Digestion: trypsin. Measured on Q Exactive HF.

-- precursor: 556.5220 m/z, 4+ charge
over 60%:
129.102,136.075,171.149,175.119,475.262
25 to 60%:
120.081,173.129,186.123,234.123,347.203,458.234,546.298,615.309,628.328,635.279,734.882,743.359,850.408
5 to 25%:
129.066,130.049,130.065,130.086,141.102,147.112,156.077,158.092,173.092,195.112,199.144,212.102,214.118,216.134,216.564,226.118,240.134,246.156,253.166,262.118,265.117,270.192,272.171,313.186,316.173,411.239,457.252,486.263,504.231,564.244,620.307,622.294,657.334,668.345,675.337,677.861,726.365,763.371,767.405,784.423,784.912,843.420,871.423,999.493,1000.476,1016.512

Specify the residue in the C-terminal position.
Arginine [R].

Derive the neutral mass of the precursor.
The neutral mass is 2222.059 Da, from (m/z − 1.00728) × 4.

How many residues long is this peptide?
18 residues long.

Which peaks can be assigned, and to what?
136.075 immonium Y; 158.092 y1-NH3; 175.119 y1; 246.156 y2; 253.166 b2-NH3; 270.192 b2; 347.203 y3; 457.252 y4-H2O; 458.234 y4-NH3; 475.262 y4; 486.263 b4; 546.298 y5; 615.309 b5; 620.307 b10-NH3++; 657.334 y6-H2O; 675.337 y6; 743.359 b6; 871.423 b7

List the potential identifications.
LRSEEQQQKEYEEAQTAR
How sure: high

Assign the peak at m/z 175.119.
At m/z 175.119 the ion is y1, which denotes the last residue (R), charge 1+.

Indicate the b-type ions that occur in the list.
b2, b4, b5, b6 and b7.